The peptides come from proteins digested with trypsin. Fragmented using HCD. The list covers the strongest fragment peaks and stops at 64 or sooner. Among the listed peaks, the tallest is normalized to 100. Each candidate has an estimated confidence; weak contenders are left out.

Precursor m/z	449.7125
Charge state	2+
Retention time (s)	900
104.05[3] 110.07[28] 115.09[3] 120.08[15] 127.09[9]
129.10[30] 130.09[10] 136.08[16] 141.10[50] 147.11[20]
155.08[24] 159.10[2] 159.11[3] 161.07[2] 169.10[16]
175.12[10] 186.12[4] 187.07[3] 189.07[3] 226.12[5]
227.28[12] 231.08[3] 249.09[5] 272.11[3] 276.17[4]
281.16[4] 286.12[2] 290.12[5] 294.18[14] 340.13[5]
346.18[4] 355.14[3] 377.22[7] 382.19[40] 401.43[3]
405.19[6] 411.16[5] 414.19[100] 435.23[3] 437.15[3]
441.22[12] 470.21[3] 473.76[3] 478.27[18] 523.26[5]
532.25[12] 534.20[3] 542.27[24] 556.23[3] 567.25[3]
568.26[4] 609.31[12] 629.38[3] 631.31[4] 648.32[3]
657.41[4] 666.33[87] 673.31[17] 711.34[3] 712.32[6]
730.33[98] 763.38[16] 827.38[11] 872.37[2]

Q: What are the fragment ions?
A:
mz,ion
147.11,y1
294.18,y2
441.22,y3
542.27,y4
673.31,y5
730.33,y6
827.38,y7
414.19,y7^2
169.10,b2
226.12,b3
129.10,y1-H2O
130.09,y1-NH3
276.17,y2-H2O
377.22,y3-CH4SO
478.27,y4-CH4SO
609.31,y5-CH4SO
666.33,y6-CH4SO
712.32,y6-H2O
763.38,y7-CH4SO
382.19,y7-CH4SO^2
405.19,y7-H2O^2
141.10,a2
127.09,int PG-CO
155.08,int PG
161.07,int GM-CO
189.07,int GM
231.08,int TM[+15.9949]-H2O
249.09,int TM[+15.9949]
272.11,int GMT-H2O
286.12,int PGM
290.12,int GMT
437.15,int GMTM[+15.9949]
534.20,int PGMTM[+15.9949]
104.05,immonium M
120.08,immonium F

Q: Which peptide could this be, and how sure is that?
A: APGMTM[+15.9949]FK [firm, 99%]

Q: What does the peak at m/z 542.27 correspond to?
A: For m/z 542.27, the assignment is y4: the last 4 residues (TMFK), charge 1+.